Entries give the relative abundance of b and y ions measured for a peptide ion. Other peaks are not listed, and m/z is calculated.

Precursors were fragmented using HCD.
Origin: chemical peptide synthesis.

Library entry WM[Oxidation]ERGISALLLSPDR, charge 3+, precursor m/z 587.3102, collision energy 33
175.119[0.197] y(1)
194.103[0.015] y(3)++
387.199[0.156] y(3)
395.189[0.059] b(6)++
438.705[0.017] b(7)++
474.224[0.536] b(8)++
474.231[0.536] y(4)
530.766[0.051] b(9)++
587.308[1.000] b(10)++
587.315[1.000] y(5)
700.399[0.305] y(6)
787.422[0.019] y(14)++
813.483[0.053] y(7)
876.403[0.016] b(7)
947.440[0.235] b(8)
1060.524[0.166] b(9)
1173.609[0.067] b(10)

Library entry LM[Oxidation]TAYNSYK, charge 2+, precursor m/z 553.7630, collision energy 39
147.113[0.709] y(1)
256.129[0.016] y(4)++
261.127[0.672] b(2)
310.176[0.756] y(2)
362.174[0.149] b(3)
373.179[0.013] y(6)++
397.208[0.993] y(3)
433.212[0.015] b(4)
511.251[0.898] y(4)
674.314[0.921] y(5)
710.318[0.035] b(6)
745.352[0.829] y(6)
846.399[1.000] y(7)
993.435[0.111] y(8)

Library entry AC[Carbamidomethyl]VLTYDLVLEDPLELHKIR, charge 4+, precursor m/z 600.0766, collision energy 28
175.119[0.028] y(1)
232.075[0.094] b(2)
288.203[0.020] y(2)
331.143[0.097] b(3)
333.724[0.005] y(5)++
335.878[0.009] y(8)+++
398.245[0.009] y(6)++
416.298[0.027] y(3)
417.235[0.003] y(10)+++
444.228[0.068] b(4)
454.787[0.012] y(7)++
454.930[0.077] y(11)+++
487.952[0.021] y(12)+++
503.314[0.536] y(8)++
545.275[0.061] b(5)
553.357[0.048] y(4)
560.827[0.279] y(9)++
618.344[0.005] y(15)+++
625.349[0.470] y(10)++
666.441[0.038] y(5)
681.891[1.000] y(11)++
708.339[0.022] b(6)
731.425[0.292] y(12)++
787.967[0.044] y(13)++
795.484[0.028] y(6)
823.365[0.180] b(7)
845.480[0.045] y(14)++
927.012[0.013] y(15)++
936.450[0.093] b(8)
977.536[0.023] y(16)++
1005.620[0.055] y(8)
1035.518[0.032] b(9)
1120.647[0.016] y(9)
1249.690[0.008] y(10)

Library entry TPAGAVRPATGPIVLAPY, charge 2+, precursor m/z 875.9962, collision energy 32
182.081[0.017] y(1)
199.108[0.044] b(2)
270.145[0.039] b(3)
279.134[1.000] y(2)
327.166[0.020] b(4)
350.171[0.108] y(3)
398.203[0.031] b(5)
490.270[0.064] b(11)++
497.272[0.019] b(6)
538.796[0.144] b(12)++
595.338[0.467] b(13)++
644.872[0.302] b(14)++
653.373[0.066] b(7)
701.414[0.037] b(15)++
736.933[0.008] b(16)++
821.463[0.032] b(9)
922.510[0.024] b(10)
979.532[0.096] b(11)
1189.669[0.113] b(13)
1254.720[0.009] y(12)
1288.737[0.109] b(14)
1401.821[0.131] b(15)
1472.858[0.320] b(16)
1481.848[0.007] y(15)

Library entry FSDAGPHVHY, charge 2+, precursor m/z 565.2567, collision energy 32
182.081[0.206] y(1)
235.108[0.458] b(2)
319.140[0.613] y(2)
326.664[0.151] y(5)++
350.135[0.593] b(3)
355.174[0.220] y(6)++
390.693[0.383] y(7)++
418.208[0.268] y(3)
421.172[0.056] b(4)
448.206[0.287] y(8)++
474.720[0.120] b(9)++
478.193[0.244] b(5)
491.723[0.503] y(9)++
555.267[0.170] y(4)
652.320[0.606] y(5)
709.342[0.819] y(6)
712.305[0.142] b(7)
780.379[0.713] y(7)
811.373[0.131] b(8)
895.406[0.970] y(8)
948.432[0.087] b(9)
982.438[1.000] y(9)

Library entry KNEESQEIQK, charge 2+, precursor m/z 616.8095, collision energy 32
147.113[0.401] y(1)
243.145[0.107] b(2)
275.171[0.394] y(2)
372.188[0.074] b(3)
388.255[0.125] y(3)
501.230[0.092] b(4)
517.298[0.102] y(4)
716.321[0.106] b(6)
732.389[0.305] y(6)
845.364[0.428] b(7)
861.431[0.253] y(7)
958.448[0.616] b(8)
990.474[0.572] y(8)
1086.506[0.142] b(9)
1104.517[1.000] y(9)

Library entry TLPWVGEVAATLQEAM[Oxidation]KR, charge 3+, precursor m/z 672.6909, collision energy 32
175.119[0.114] y(1)
215.139[0.314] b(2)
303.214[0.023] y(2)
389.697[0.021] y(6)++
446.239[0.050] y(7)++
450.249[0.034] y(3)
496.763[0.046] y(8)++
521.286[0.106] y(4)
532.282[0.024] y(9)++
567.800[0.116] y(10)++
617.335[0.113] y(11)++
650.329[0.191] y(5)
681.856[0.061] y(12)++
710.367[0.809] y(13)++
759.901[1.000] y(14)++
778.388[0.275] y(6)
852.941[0.459] y(15)++
891.472[0.155] y(7)
901.467[0.702] y(16)++
992.519[0.205] y(8)
1063.556[0.190] y(9)
1134.594[0.195] y(10)
1233.662[0.078] y(11)
1362.705[0.019] y(12)
1419.726[0.100] y(13)
1518.794[0.046] y(14)

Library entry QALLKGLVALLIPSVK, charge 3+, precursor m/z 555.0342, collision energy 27
147.113[0.110] y(1)
200.103[0.085] b(2)
246.181[0.057] y(2)
272.179[0.020] y(5)++
313.187[0.072] b(3)
328.721[0.055] y(6)++
333.213[0.033] y(3)
385.263[0.153] y(7)++
420.781[0.023] y(8)++
426.271[0.074] b(4)
430.266[0.994] y(4)
447.792[0.096] b(9)++
470.315[0.020] y(9)++
504.334[0.165] b(10)++
543.350[0.742] y(5)
554.366[0.121] b(5)
555.368[0.507] y(11)++
560.876[0.059] b(11)++
619.416[0.045] y(12)++
656.434[1.000] y(6)
675.958[0.043] y(13)++
732.500[0.171] y(14)++
768.018[0.087] y(15)++
769.518[0.462] y(7)
823.540[0.098] b(8)
840.555[0.448] y(8)
894.577[0.159] b(9)
939.624[0.058] y(9)
1007.661[0.074] b(10)
1109.729[0.025] y(11)
1120.745[0.040] b(11)

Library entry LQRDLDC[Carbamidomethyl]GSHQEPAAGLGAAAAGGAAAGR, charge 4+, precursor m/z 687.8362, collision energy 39
175.119[0.221] y(1)
232.140[0.048] y(2)
242.150[0.177] b(2)
303.178[0.073] y(3)
315.670[0.015] y(8)++
371.198[0.075] b(6)++
374.215[0.133] y(4)
445.252[0.095] y(5)
480.549[0.028] b(12)+++
502.273[0.313] y(6)
512.900[0.060] b(13)+++
536.579[0.048] b(14)+++
559.295[1.000] y(7)
579.265[0.094] b(16)+++
591.770[0.074] b(10)++
630.332[0.653] y(8)
655.799[0.149] b(11)++
701.369[0.453] y(9)
720.320[0.667] b(12)++
741.389[0.130] b(6)
768.847[0.084] b(13)++
772.406[0.206] y(10)
804.365[0.403] b(14)++
839.884[0.210] b(15)++
843.443[0.029] y(11)
868.394[0.992] b(16)++
900.465[0.087] y(12)
924.937[0.048] b(17)++
953.447[0.302] b(18)++
988.966[0.062] b(19)++
1045.473[0.039] b(9)
1182.532[0.045] b(10)
1310.591[0.037] b(11)
1439.633[0.064] b(12)

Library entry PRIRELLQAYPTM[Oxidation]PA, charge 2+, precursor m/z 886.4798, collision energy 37
187.108[1.000] y(2)
254.161[0.123] b(2)
334.143[0.118] y(3)
503.811[0.296] b(8)++
523.346[0.105] b(4)
532.244[0.098] y(5)
539.330[0.315] b(9)++
620.862[0.668] b(10)++
669.388[0.240] b(11)++
719.912[0.338] b(12)++
1077.653[0.096] b(9)
1240.716[0.195] b(10)